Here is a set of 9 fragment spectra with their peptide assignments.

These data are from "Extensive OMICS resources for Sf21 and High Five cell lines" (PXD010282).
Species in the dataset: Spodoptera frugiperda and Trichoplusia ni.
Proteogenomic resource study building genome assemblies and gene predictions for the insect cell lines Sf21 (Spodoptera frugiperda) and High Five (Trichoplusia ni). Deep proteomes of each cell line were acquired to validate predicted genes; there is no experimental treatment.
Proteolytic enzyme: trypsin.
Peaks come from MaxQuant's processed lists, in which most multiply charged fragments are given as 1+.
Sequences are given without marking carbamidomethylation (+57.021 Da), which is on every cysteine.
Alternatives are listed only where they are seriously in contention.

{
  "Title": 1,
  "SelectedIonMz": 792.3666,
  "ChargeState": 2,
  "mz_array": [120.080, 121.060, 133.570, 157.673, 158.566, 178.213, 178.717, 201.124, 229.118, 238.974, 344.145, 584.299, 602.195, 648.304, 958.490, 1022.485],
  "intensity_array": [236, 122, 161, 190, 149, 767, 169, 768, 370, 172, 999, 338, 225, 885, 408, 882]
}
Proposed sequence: DLDFATTATPQEM(ox)K
Reliability: 0.90
Matched intensity: 66%; Observed mass: 1582.719 Da; Order not fixed by the main ion series: D1-L2, F4-A5, T6-T9, P10-K14
Peaks accounted for: 648.304 -> y5 | 1022.485 -> y9 | 229.118 -> b2 | 344.145 -> b3 | 958.490 -> y9-CH4SO | 201.124 -> a2 | 120.080 -> F immonium

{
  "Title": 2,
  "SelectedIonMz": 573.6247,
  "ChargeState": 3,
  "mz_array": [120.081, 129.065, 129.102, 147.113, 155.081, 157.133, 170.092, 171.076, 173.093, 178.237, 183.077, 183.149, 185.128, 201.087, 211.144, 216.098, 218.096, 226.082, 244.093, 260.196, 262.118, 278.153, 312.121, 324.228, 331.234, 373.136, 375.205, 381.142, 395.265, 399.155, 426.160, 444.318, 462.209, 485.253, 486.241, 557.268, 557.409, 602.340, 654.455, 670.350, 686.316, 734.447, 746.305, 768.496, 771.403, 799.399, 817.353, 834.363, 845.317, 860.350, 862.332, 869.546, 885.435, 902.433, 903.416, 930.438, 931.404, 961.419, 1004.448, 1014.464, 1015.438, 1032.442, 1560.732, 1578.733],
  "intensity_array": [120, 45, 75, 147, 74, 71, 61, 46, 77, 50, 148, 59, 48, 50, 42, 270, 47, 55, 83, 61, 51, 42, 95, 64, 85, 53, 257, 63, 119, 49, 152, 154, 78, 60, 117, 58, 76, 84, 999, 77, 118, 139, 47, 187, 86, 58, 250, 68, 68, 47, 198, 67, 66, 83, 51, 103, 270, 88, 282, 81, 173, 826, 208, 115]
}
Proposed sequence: EAENFDGSTNPILAIK
Reliability: 0.99
Matched intensity: 32%; Source protein: Replication protein A subunit (LOC113498438, A0A7E5W1Q7); Residues: 349-364; Observed mass: 1717.852 Da; Order not fixed by the main ion series: E1-A2, E3-S8, P11-I12
Peaks accounted for: 147.113 -> y1 | 260.196 -> y2 | 331.234 -> y3 | 444.318 -> y4 | 654.455 -> y6 | 768.496 -> y7 | 869.546 -> y8 | 201.087 -> b2 | 129.102 -> y1-H2O | 183.077 -> b2-H2O | 312.121 -> b3-H2O | 426.160 -> b4-H2O | 173.093 -> a2 | 324.228 -> PIL internal | 395.265 -> PILA internal | 120.081 -> F immonium

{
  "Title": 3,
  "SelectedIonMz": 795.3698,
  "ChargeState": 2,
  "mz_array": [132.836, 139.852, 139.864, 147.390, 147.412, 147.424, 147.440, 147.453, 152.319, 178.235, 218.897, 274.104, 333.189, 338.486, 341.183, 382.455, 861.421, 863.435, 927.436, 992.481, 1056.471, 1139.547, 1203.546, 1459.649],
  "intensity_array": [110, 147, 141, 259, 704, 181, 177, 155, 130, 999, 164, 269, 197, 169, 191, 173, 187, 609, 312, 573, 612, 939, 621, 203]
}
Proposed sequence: ADSIFEGQM(ox)VYSAR
Reliability: 0.90
Matched intensity: 50%; Observed mass: 1588.725 Da; Order not fixed by the main ion series: A1-S3, G7-Y11, S12-R14
Peaks accounted for: 333.189 -> y3 | 927.436 -> y8 | 1056.471 -> y9 | 1203.546 -> y10 | 274.104 -> b3 | 863.435 -> y8-CH4SO | 992.481 -> y9-CH4SO | 1139.547 -> y10-CH4SO

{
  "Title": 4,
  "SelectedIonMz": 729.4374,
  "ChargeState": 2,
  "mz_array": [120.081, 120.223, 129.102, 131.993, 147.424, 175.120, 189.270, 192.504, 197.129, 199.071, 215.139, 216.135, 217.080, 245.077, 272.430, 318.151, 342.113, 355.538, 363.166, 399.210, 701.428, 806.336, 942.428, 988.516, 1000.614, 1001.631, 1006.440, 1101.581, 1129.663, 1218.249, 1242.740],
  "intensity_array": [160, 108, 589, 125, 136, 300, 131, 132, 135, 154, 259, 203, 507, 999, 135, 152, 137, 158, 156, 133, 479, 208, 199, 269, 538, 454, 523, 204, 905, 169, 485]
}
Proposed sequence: SKLESLVGDLIKR
Reliability: 0.90
Matched intensity: 31%; Observed mass: 1456.860 Da; Order not fixed by the main ion series: S1-K2, S5-V7, G8-K12
Peaks accounted for: 175.120 -> y1 | 701.428 -> y6 | 1000.614 -> y9 | 1129.663 -> y10 | 1242.740 -> y11 | 216.135 -> b2

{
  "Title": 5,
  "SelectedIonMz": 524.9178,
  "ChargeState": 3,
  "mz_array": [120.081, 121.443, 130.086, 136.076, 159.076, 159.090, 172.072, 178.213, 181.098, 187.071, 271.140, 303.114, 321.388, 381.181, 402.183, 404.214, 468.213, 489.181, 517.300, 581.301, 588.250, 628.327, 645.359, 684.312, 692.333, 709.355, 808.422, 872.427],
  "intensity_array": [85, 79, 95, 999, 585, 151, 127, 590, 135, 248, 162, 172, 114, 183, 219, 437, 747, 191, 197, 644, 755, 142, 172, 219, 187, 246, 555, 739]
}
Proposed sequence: DAMGNVLYQLSSM(ox)K
Reliability: 0.99
Matched intensity: 87%; Observed mass: 1571.732 Da; Order not fixed by the main ion series: D1-A2, G4-N5, S12-K14
Peaks accounted for: 381.181 -> y3 | 468.213 -> y4 | 581.301 -> y5 | 709.355 -> y6 | 872.427 -> y7 | 628.327 -> y11++ | 187.071 -> b2 | 489.181 -> b5 | 588.250 -> b6 | 130.086 -> y1-NH3 | 404.214 -> y4-CH4SO | 517.300 -> y5-CH4SO | 645.359 -> y6-CH4SO | 692.333 -> y6-NH3 | 808.422 -> y7-CH4SO | 684.312 -> b7-NH3 | 159.076 -> a2 | 172.072 -> GN internal | 271.140 -> GNV internal | 303.114 -> MGN internal | 402.183 -> MGNV internal | 136.076 -> Y immonium

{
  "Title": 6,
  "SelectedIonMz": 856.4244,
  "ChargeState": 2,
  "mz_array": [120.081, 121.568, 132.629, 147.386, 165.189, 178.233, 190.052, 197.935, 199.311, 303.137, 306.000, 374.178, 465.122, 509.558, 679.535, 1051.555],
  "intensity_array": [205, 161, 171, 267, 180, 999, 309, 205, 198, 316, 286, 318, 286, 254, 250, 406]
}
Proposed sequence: (ac)-M(ox)IAASEPLEFVPHGR
Reliability: 0.90
Matched intensity: 32%; Observed mass: 1710.834 Da; Order not fixed by the main ion series: A4-E6, P7-R15
Peaks accounted for: 1051.555 -> y9 | 190.052 -> b1 | 303.137 -> b2 | 374.178 -> b3 | 120.081 -> F immonium

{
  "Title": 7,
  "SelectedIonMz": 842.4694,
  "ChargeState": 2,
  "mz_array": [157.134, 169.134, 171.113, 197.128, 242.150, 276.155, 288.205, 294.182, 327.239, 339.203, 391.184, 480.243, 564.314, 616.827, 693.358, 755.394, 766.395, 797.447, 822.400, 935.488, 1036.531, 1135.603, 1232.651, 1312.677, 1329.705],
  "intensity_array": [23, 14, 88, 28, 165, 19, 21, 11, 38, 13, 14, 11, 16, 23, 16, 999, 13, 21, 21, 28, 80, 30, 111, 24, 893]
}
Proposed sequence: VAAIPPVTLEEFELR
Reliability: 0.99
Matched intensity: 58%; Source protein: Zinc finger protein 622 (LOC113492620, A0A7E5VCG3); Residues: 37-51; Observed mass: 1682.924 Da; Order not fixed by the main ion series: V1-A2, F12-E13, L14-R15
Peaks accounted for: 288.205 -> y2 | 564.314 -> y4 | 693.358 -> y5 | 822.400 -> y6 | 935.488 -> y7 | 1036.531 -> y8 | 1135.603 -> y9 | 1232.651 -> y10 | 616.827 -> y10++ | 1329.705 -> y11 | 171.113 -> b2 | 242.150 -> b3 | 1312.677 -> y11-NH3 | 169.134 -> PV-CO internal | 197.128 -> PV internal | 294.182 -> PPV internal

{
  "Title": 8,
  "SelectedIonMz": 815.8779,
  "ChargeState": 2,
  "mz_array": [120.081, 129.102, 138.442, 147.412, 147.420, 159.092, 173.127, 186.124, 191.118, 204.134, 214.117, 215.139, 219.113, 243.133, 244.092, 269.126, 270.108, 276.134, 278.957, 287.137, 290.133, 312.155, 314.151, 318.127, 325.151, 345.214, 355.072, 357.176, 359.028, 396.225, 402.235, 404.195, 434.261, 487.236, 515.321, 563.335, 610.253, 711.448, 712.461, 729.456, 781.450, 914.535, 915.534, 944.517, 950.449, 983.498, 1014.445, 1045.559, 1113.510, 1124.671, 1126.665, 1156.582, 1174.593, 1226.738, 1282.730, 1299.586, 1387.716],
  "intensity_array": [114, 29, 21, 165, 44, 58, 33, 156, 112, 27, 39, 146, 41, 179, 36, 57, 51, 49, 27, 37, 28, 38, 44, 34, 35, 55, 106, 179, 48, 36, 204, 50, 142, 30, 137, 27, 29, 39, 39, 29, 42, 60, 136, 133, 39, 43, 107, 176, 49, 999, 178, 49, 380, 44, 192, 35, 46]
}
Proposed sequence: VTMWVYEEM(ox)IEGK
Reliability: 0.90
Matched intensity: 11%; Observed mass: 1629.741 Da; Order not fixed by the main ion series: V1-M3, Y6-E11, G12-K13
Peaks accounted for: 204.134 -> y2 | 1014.445 -> y8 | 1113.510 -> y9 | 1299.586 -> y10 | 129.102 -> y1-H2O | 186.124 -> y2-H2O | 950.449 -> y8-CH4SO | 314.151 -> b3-H2O | 173.127 -> a2 | 159.092 -> W immonium

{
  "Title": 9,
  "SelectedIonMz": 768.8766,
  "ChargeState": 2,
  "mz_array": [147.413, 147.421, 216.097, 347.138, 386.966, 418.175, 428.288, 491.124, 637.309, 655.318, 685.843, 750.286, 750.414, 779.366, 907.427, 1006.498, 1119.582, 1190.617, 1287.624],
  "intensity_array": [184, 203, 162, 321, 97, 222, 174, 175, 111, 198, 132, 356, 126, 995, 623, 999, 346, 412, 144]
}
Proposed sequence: NTMAIVQPGAESYR
Reliability: 0.90
Matched intensity: 68%; Source protein: Membrane-associated protein Hem (LOC113500624, A0A7E5W9A4); Residues: 653-666; Observed mass: 1535.739 Da; Order not fixed by the main ion series: N1-T2, P8-R14
Peaks accounted for: 779.366 -> y7 | 907.427 -> y8 | 1006.498 -> y9 | 1119.582 -> y10 | 1190.617 -> y11 | 216.097 -> b2 | 347.138 -> b3 | 418.175 -> b4